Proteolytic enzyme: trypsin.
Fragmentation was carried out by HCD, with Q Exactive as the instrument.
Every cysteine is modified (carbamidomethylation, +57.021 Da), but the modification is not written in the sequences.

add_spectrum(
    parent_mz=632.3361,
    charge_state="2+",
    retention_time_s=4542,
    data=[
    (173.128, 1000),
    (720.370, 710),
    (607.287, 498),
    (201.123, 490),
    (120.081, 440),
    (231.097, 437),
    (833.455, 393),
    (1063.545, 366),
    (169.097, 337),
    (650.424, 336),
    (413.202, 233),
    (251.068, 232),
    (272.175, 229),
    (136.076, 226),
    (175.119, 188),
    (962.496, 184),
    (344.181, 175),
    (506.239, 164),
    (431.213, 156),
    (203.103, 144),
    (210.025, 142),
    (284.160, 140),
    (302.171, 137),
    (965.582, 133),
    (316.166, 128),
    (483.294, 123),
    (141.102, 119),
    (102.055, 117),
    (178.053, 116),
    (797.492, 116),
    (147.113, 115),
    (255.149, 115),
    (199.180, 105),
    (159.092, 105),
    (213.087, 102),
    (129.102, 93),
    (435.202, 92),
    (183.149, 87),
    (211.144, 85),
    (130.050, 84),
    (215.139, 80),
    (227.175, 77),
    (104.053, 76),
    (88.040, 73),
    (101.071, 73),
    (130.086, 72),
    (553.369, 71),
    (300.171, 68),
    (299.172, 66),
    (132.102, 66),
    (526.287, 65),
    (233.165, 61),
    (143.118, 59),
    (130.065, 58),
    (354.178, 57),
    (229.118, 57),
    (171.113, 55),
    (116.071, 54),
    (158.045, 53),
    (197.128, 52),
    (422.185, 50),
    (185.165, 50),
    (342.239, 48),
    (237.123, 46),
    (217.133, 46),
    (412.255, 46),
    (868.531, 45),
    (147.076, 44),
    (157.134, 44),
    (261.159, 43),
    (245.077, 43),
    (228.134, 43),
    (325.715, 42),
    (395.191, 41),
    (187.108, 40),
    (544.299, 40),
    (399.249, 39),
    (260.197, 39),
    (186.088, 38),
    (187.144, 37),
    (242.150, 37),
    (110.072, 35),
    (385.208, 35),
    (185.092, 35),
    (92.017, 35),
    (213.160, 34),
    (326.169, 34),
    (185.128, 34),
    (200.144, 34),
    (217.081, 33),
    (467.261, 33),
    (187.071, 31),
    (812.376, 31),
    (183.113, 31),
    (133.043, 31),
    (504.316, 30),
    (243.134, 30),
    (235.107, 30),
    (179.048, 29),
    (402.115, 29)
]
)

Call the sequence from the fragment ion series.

Precursor at m/z 632.3361 and 2+, hence neutral mass 1262.658 Da.

y-ion series, C-terminus onward, starting at 19.018 (water plus a proton):
y1 175.119: +156.101 = R
y3 435.202: +260.083 = a gap that may be E + M (this step gives no order)
y4 506.239: +71.037 = A
y5 607.287: +101.048 = T
y6 720.370: +113.083 = L/I
y7 833.455: +113.085 = L/I
y8 962.496: +129.041 = E
y9 1063.545: +101.049 = T
Mass difference, last y ion to MH+: 200.12 = a gap that may be L/I + S, or T + V (this step gives no order)

b series read N-terminus first; origin at a proton (1.007):
b2 201.123: +200.116 = a gap that may be L/I + S, or T + V (this step gives no order)
b3 302.171: +101.048 = T
b4 431.213: +129.042 = E
b5 544.299: +113.086 = L/I

So far the sequence reads <200.116>TELLTA<260.083>R, with masses in place of the unread parts. Leu and Ile weigh the same, so both are written L.

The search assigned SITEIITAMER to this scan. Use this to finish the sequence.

SI accounts for the 200.116 gap (calc. 200.116).
ME accounts for the 260.083 gap (calc. 260.083).
Whole peptide: calculated 1262.654 Da, measured 1262.658.

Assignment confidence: 0.99
Assigned peaks:
175.119: y1
435.202: y3
506.239: y4
607.287: y5
720.370: y6
833.455: y7
962.496: y8
1063.545: y9
201.123: b2
302.171: b3
431.213: b4
544.299: b5
183.113: b2-H2O
284.160: b3-H2O
413.202: b4-H2O
526.287: b5-H2O
173.128: a2
187.144: IT-CO internal
197.128: IT-H2O internal
199.180: II-CO internal
203.103: TE-CO internal
213.087: TE-H2O internal
215.139: IT internal
227.175: II internal
231.097: TE internal
243.134: EI internal
326.169: ITE-H2O internal
344.181: ITE internal
102.055: immonium E
104.053: immonium M